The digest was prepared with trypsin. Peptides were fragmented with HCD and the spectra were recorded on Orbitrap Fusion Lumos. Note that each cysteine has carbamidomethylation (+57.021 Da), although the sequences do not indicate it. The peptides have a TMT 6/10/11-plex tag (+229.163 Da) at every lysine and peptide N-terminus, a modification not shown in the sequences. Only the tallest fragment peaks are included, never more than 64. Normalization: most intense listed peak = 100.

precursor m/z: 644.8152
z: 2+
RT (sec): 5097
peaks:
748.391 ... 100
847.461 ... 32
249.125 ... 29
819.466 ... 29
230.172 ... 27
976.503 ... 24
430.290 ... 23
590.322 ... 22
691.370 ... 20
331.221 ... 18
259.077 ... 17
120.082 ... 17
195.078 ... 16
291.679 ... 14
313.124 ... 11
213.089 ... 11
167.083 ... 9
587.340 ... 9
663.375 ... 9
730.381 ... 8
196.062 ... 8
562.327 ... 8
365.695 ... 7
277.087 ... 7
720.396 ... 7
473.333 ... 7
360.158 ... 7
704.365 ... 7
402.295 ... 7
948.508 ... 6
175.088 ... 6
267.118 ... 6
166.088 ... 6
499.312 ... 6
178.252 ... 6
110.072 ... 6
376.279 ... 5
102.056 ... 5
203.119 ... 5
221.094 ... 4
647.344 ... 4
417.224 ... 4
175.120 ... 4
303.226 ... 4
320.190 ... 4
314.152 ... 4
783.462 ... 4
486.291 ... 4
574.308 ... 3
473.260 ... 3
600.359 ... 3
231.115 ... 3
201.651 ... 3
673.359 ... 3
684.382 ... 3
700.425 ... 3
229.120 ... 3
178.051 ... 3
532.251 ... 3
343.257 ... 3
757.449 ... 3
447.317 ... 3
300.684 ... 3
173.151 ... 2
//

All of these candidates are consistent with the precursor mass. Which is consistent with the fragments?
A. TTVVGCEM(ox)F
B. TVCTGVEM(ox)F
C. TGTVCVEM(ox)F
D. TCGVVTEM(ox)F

Answer: B (TVCTGVEM(ox)F).

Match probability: 99%
Peak annotations: [(166.088, "y1"), (313.124, "y2"), (331.221, "b1"), (430.290, "b2"), (590.322, "b3"), (691.370, "b4"), (748.391, "b5"), (847.461, "b6"), (976.503, "b7"), (249.125, "y2-CH4SO"), (673.359, "b4-H2O"), (730.381, "b5-H2O"), (303.226, "a1"), (402.295, "a2"), (562.327, "a3"), (663.375, "a4"), (720.396, "a5"), (819.466, "a6"), (948.508, "a7"), (229.120, "VE internal"), (259.077, "EM(ox)-H2O internal"), (277.087, "EM(ox) internal"), (102.056, "imm(E)"), (120.082, "imm(F)"), (230.172, "tag ion")]